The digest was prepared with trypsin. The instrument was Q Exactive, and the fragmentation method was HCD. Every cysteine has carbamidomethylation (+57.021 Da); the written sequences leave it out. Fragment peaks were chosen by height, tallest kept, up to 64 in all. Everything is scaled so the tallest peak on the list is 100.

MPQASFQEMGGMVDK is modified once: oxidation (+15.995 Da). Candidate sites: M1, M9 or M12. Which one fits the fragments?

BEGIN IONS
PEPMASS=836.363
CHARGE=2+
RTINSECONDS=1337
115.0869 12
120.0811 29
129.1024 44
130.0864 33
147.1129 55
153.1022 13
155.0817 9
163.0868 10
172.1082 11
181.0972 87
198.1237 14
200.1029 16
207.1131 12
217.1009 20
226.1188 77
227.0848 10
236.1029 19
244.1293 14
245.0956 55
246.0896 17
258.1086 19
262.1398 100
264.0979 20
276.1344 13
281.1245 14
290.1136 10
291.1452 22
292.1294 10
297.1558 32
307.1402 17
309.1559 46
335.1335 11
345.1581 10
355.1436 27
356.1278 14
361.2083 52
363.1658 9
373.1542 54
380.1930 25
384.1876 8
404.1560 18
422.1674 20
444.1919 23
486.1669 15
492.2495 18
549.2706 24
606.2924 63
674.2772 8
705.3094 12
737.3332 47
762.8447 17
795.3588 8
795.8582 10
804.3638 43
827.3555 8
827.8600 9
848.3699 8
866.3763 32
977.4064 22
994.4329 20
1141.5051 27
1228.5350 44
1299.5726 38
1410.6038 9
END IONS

The modified residue is M1: M[Oxidation]PQASFQEMGGMVDK. Take b(2)+ at 245.0956, b(3)+ at 373.1542 and y(7)+ at 737.3332: this evidence fits M1 and not M9. With the modification on M1 there is a fit to b(2)+ at 245.0956, b(3)+ at 373.1542 and y(6)+ at 606.2924; with it on M12 there is not.

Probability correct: 0.99
Ion assignments:
120.0811: imm(F)
129.1024: y(1)-H2O+
130.0864: y(1)-NH3+
147.1129: y(1)+
172.1082: int(QA-CO)
181.0972: b(2)-CH4SO+
198.1237: int(PQ-CO)
200.1029: int(QA)
217.1009: a(2)+
226.1188: int(PQ)
227.0848: b(2)-H2O+
244.1293: y(2)-H2O+
245.0956: b(2)+
246.0896: int(MGG)
258.1086: int(QE)
262.1398: y(2)+
276.1344: int(FQ)
297.1558: int(PQA)
309.1559: b(3)-CH4SO+
345.1581: a(3)+
355.1436: b(3)-H2O+
356.1278: b(3)-NH3+
361.2083: y(3)+
363.1658: int(SFQ)
373.1542: b(3)+
380.1930: b(4)-CH4SO+
384.1876: int(PQAS)
444.1919: b(4)+
492.2495: y(4)+
549.2706: y(5)+
606.2924: y(6)+
705.3094: y(13)-H2O++
737.3332: y(7)+
762.8447: y(14)++
804.3638: prec-CH4SO++
827.3555: prec-H2O++
827.8600: prec-H2O++ iso1
848.3699: y(8)-H2O+
866.3763: y(8)+
977.4064: y(9)-NH3+
994.4329: y(9)+
1141.5051: y(10)+
1228.5350: y(11)+
1299.5726: y(12)+